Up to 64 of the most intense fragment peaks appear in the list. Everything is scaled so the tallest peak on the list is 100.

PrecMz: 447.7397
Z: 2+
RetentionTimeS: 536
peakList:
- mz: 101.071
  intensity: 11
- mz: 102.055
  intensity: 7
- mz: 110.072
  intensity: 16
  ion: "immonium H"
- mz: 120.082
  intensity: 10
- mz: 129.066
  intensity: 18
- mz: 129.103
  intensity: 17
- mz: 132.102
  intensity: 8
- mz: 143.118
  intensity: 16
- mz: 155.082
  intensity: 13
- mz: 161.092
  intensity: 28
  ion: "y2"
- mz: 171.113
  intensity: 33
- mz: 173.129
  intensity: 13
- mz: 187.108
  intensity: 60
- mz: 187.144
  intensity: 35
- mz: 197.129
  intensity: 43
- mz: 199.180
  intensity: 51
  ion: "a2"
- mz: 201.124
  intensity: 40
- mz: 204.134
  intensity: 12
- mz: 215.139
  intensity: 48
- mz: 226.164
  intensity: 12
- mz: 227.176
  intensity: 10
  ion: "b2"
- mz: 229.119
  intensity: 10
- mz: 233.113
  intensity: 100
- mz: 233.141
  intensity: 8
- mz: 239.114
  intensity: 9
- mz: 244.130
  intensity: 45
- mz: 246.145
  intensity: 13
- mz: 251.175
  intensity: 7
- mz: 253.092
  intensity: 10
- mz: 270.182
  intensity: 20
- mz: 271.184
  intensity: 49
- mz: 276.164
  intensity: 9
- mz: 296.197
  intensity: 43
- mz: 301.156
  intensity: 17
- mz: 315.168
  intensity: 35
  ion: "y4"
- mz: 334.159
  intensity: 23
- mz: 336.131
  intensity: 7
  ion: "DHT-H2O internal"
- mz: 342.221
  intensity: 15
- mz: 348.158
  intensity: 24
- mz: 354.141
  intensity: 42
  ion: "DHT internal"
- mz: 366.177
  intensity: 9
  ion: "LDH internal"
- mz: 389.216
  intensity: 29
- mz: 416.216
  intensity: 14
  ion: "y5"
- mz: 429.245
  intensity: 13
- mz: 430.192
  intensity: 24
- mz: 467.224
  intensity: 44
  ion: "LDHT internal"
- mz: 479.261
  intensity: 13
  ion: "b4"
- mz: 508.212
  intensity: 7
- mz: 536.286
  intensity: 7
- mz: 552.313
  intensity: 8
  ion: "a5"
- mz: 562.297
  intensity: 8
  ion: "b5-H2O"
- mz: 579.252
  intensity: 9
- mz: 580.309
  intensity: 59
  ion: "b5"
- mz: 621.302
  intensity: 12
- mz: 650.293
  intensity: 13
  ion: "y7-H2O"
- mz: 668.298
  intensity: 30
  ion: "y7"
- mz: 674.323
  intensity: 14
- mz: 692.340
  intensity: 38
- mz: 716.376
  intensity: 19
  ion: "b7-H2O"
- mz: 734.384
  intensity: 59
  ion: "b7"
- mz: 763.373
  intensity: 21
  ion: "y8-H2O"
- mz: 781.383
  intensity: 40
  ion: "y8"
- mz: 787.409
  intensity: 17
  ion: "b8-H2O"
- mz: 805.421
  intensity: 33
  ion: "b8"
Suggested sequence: ILDHTPGAA (confidence 99%)
Explained intensity: 38%
Neutral mass: 893.465 Da
Peptide ends: one end was not made by the enzyme

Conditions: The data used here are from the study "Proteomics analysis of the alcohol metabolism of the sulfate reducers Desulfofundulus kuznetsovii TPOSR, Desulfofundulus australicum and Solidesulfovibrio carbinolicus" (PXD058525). Sample details: organism: Desulfofundulus kuznetsovii; strain: TPOSR; material: cells; genotype: wild type; treatment: electron donor: lactate (control); dose: 20 mM; time: mid-exponential phase; setting: 55 °C. The enzyme used for digestion was trypsin. Mass spectrometer Orbitrap Exploris 480, fragmentation HCD.